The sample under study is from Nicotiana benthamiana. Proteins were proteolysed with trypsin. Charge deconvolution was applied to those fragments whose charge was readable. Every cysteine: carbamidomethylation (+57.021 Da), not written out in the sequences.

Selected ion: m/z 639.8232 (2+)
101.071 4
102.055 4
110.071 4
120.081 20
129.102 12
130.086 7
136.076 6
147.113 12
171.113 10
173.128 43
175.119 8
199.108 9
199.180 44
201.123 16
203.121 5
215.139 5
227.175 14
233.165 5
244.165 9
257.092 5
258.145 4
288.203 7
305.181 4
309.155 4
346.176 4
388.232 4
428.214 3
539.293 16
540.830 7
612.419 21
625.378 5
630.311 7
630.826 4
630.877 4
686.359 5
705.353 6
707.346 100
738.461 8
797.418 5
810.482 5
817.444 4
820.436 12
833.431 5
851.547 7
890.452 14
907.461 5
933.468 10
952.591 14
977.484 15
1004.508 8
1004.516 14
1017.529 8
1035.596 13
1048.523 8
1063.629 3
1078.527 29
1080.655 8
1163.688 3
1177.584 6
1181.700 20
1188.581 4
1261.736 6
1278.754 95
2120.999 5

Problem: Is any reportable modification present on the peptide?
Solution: No, none to report.

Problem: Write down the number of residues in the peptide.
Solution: 12 residues.

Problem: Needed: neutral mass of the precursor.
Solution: The expression (m/z − 1.00728) × 2 evaluates to 1277.632 Da.

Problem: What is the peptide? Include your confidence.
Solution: SITSGFFPHSAK
Match probability: 90%

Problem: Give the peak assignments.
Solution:
immonium H: 110.071
immonium F: 120.081
y1-H2O: 129.102
y1-NH3: 130.086
y1: 147.113
a2: 173.128
b2: 201.123
y3: 305.181
b5-H2O: 428.214
y5: 539.293
precursor-H2O²⁺: 630.826
y6: 686.359
y7: 833.431
y8: 890.452
y9: 977.484
y10: 1078.527